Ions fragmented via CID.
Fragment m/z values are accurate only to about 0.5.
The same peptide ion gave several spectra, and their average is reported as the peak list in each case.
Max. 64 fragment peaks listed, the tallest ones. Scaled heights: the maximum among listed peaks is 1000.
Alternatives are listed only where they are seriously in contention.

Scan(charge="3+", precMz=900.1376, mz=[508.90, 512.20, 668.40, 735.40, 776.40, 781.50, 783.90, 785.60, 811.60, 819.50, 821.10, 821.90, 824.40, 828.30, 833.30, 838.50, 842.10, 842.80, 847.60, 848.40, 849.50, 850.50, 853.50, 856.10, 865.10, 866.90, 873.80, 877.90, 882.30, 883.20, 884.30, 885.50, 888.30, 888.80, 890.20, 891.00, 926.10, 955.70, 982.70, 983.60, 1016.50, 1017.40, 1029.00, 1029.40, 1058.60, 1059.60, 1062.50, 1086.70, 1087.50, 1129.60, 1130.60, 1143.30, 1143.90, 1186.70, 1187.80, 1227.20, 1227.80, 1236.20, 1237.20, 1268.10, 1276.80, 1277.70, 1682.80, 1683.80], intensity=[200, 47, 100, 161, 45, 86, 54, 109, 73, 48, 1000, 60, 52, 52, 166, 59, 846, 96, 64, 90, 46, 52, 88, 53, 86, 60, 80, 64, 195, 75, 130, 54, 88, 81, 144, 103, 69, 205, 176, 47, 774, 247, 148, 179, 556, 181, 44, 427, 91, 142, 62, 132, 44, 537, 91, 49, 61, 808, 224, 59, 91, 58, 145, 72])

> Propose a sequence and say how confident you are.
VQVSLDFIRPGQNDLPAINNC(+57.02)TVK (near certain, 99%)

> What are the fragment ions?
508.90 y9++
735.40 y6
776.40 b14-H2O++
785.60 b14++
821.10 y15++
842.10 b15++
848.40 y7
849.50 y7 M+1
926.10 b17++
955.70 y17++
982.70 b18++
1016.50 y9
1017.40 y9 M+1
1029.40 y18++
1058.60 b9
1059.60 b9 M+1
1086.70 y19++
1129.60 y10
1130.60 y10 M+1
1143.30 y20++
1186.70 y21++
1236.20 y22++
1276.80 b23++
1682.80 b15
1683.80 b15 M+1